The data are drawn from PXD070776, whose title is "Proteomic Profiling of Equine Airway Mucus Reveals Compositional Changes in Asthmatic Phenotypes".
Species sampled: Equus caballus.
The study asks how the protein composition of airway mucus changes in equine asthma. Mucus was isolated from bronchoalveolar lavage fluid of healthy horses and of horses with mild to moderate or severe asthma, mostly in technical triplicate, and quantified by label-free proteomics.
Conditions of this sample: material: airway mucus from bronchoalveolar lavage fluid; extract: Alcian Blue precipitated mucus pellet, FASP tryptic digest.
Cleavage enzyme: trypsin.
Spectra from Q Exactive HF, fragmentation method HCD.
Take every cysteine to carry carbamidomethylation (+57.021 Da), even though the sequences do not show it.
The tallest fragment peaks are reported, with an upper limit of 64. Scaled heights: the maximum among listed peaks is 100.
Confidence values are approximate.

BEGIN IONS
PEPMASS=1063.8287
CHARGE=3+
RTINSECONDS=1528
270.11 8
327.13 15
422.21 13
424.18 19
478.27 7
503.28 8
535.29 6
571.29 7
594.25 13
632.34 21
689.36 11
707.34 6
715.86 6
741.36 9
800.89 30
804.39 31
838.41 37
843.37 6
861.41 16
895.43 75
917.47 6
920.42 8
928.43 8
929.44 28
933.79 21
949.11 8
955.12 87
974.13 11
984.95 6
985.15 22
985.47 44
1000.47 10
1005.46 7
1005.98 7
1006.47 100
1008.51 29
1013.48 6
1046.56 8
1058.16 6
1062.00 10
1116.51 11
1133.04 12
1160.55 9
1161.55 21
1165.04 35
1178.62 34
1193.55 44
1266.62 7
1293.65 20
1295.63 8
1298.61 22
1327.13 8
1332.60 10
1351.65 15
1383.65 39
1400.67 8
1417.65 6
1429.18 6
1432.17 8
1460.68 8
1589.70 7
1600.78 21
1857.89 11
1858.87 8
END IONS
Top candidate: GDPGPP[+15.9949]GPIGPP[+15.9949]GGM[+15.9949]P[+15.9949]GSP[+15.9949]GHDGLIGPP[+15.9949]GPP[+15.9949]GER, probability 0.65
Peak annotations:
y32+++: 1006.47
y9: 895.43
y25++: 1193.55
y29++: 1383.65
y8: 838.41
y24++: 1165.04
y12: 1178.62
b9: 804.39
y16++: 800.89
y10: 1008.51
y19++: 929.44
y27++: 1298.61
y16: 1600.78
y13: 1293.65
b5: 424.18
b10: 861.41
y29-CH4SO++: 1351.65
b4: 327.13
int. PGPP[+15.9949]G: 422.21
b7: 594.25
y24-CH4SO++: 1133.04
y23++: 1116.51
y31+++: 974.13
y19: 1857.89
b15: 1332.60
y7: 741.36
y28++: 1327.13
b3: 270.11
y31++: 1460.68
y30++: 1432.17
b18: 1589.70
int. PP[+15.9949]GPI: 478.27
y27-CH4SO++: 1266.62
y5: 571.29
int. PP[+15.9949]GPIG: 535.29
y14++: 715.86
p-NH3+++: 1058.16
y14-NH3++: 707.34